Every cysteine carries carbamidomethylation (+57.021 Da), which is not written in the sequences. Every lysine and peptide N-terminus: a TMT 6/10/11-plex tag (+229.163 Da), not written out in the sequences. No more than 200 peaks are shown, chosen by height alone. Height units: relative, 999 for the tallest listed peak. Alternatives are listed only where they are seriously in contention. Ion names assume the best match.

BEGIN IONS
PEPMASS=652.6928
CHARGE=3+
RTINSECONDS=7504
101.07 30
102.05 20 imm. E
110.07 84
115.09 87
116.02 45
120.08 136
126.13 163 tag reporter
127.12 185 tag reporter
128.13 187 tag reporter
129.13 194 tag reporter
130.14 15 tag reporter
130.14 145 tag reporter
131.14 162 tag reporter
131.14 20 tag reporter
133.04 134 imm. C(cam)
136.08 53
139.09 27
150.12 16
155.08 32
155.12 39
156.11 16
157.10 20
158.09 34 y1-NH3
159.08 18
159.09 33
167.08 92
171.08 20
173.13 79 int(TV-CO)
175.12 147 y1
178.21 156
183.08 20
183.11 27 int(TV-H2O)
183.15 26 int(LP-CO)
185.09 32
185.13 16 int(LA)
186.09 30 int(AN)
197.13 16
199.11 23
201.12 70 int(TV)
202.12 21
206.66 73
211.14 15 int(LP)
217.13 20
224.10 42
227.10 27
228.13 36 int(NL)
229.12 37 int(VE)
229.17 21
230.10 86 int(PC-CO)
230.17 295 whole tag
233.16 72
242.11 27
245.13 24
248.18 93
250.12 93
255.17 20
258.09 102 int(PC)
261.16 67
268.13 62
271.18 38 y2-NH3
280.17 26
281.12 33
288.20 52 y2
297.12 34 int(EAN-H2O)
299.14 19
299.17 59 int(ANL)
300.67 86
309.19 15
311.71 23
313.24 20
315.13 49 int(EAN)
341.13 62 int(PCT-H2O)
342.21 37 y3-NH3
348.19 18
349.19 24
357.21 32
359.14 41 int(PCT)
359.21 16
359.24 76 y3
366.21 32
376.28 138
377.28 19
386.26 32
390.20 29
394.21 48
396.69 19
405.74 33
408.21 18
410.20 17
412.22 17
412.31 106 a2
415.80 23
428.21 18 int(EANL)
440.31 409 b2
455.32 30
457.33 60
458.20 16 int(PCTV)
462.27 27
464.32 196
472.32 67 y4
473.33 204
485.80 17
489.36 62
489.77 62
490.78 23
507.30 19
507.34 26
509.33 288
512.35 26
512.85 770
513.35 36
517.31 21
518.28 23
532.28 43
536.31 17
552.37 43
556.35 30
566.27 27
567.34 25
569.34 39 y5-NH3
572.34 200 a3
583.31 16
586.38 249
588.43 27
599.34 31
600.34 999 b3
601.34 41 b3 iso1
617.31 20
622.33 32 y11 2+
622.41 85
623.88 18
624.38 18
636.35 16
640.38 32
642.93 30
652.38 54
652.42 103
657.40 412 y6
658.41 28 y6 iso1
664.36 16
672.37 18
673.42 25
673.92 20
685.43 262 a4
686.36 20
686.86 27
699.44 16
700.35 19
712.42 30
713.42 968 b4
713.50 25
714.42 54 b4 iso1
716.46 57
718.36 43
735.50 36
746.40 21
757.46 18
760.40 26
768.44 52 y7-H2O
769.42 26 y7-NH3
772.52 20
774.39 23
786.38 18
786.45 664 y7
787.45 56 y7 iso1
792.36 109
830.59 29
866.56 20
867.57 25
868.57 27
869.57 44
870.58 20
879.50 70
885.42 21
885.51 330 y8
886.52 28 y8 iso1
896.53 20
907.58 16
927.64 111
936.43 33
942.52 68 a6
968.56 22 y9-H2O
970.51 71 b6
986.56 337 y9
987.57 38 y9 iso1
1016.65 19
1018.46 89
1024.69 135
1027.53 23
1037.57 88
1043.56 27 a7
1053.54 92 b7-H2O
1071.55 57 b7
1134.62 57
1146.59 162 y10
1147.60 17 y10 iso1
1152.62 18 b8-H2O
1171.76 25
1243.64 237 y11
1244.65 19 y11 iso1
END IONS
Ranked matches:
1. PICLPCTVEANLALR, 99%
Chemical formula: C82[13C]4H147N22[15N]O24S2
Calculated mass: 1955.0535 Da
Precursor mass error: +1.6 ppm
Neutral mass: 1955.057 Da
Stretches of unproven order: P1-I2, A10-N11

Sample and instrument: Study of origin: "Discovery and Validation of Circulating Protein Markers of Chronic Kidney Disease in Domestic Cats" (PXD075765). The sample analysed here came from Felis catus. The peptides come from proteins digested with trypsin. Recorded on Orbitrap Fusion Lumos.